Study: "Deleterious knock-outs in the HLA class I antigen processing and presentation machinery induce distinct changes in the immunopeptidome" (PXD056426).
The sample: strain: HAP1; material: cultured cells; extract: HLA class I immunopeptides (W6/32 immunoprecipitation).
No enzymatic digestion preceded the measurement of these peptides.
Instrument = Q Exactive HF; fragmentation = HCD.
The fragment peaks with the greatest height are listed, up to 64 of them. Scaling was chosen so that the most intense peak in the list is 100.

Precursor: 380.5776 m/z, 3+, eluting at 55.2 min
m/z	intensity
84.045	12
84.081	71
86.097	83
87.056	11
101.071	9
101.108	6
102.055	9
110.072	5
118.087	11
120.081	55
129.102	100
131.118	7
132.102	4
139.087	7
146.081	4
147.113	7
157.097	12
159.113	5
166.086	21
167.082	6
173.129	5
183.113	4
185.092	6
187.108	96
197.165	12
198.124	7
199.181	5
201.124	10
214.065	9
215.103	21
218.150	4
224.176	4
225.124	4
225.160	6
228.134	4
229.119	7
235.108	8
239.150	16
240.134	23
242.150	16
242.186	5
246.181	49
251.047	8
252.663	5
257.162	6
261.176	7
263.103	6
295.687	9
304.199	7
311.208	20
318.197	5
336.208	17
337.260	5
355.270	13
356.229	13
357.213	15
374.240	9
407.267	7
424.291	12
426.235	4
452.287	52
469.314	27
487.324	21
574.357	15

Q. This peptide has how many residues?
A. It contains 10 residues.

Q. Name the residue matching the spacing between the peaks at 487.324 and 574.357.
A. Between the peaks lies a gap of 87.033, matching serine (S), for which the residue mass is 87.032.

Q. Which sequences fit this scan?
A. KLLNPSLQKV, very high, 99%

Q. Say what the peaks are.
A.
118.087,y1 +V
246.181,y2 +K
374.240,y3 +Q
487.324,y4 +L
574.357,y5 +S
336.208,y6(2+) +P
242.186,b2 +KL
355.270,b3 +L
469.314,b4 +N
356.229,y3-H2O
357.213,y3-NH3
224.176,b2-H2O
225.160,b2-NH3
337.260,b3-H2O
452.287,b4-NH3
318.197,b6-H2O(2+)
101.108,a1
426.235,PSLQ internal
84.045,imm(Q-NH3)
84.081,imm(K-NH3)
86.097,imm(L/I)
87.056,imm(N)
101.071,imm(Q)

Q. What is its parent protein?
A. Exportin-5 (XPO5, Q9HAV4), residues 1132 to 1141.